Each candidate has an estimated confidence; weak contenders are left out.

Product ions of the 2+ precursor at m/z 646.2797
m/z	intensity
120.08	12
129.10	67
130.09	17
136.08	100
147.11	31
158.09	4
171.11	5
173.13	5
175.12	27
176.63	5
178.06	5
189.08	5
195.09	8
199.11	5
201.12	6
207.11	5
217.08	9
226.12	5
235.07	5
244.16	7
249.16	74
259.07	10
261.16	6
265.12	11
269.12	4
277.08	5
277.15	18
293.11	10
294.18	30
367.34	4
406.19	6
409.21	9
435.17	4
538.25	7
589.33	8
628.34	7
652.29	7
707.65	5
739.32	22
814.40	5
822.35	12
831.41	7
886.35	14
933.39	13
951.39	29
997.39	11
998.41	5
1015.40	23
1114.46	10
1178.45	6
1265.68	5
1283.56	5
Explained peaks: 147.11 -> y1 +K | 294.18 -> y2 +F | 409.21 -> y3 +D | 538.25 -> y4 +E | 652.29 -> y5 +N | 739.32 -> y6 +S | 886.35 -> y7 +M[Oxidation] | 1015.40 -> y8 +E | 1178.45 -> y9 +Y | 277.15 -> b2 +LY | 406.19 -> b3 +E | 129.10 -> y1-18 | 130.09 -> y1-17 | 822.35 -> y7-64 | 435.17 -> y7-17^2+ | 997.39 -> y8-18 | 1114.46 -> y9-64 | 249.16 -> a2 | 235.07 -> int M[Oxidation]S | 265.12 -> int YE-28 | 293.11 -> int YE | 120.08 -> imm(F) | 136.08 -> imm(Y)
Rank 1: LYEM[Oxidation]SNEDFK [0.99]
Modified residues: oxidation on M4
Elemental formula: C56H82N12O21S
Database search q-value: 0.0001
Residues the ladder does not order: none

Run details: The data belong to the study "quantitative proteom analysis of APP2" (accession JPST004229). The sample material stems from Arabidopsis thaliana. The peptides come from proteins digested with trypsin. Spectra were acquired by HCD fragmentation; the instrument was Orbitrap Exploris 480.